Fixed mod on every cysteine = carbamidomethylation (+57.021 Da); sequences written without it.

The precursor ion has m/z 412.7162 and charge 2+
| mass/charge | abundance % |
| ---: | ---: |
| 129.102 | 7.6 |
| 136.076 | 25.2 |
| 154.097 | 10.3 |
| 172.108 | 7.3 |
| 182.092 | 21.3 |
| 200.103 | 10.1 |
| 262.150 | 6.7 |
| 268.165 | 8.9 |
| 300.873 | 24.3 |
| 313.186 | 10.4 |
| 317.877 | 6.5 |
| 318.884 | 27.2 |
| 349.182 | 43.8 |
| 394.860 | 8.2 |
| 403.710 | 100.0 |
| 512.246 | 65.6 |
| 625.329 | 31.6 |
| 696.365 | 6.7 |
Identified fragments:
| m/z | ion |
|---|---|
| 136.076 | Y immonium |
| 172.108 | a2 |
| 182.092 | b2-H2O |
| 200.103 | b2 |
| 262.150 | y2 |
| 313.186 | b3 |
| 349.182 | y3 |
| 403.710 | precursor-H2O(2+) |
| 512.246 | y4 |
| 625.329 | y5 |
| 696.365 | y6 |
Interpretation: QAIYSSR
Confidence: 99%
Other contenders: none
Precursor mass error: -1.2 ppm
Bonds covered: 5 of 6
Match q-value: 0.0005
Neutral mass: 823.418 Da

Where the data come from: Metaproteomic analysis of biological traces recovered from historical garments to identify proteins from humans, microbes and other organisms. Thirteen textile samples were analysed. Experimental condition: material: biological traces on historical clothing; extract: SDS-PAGE single band, trypsin digest. The digest was prepared with trypsin. Run on Orbitrap Astral.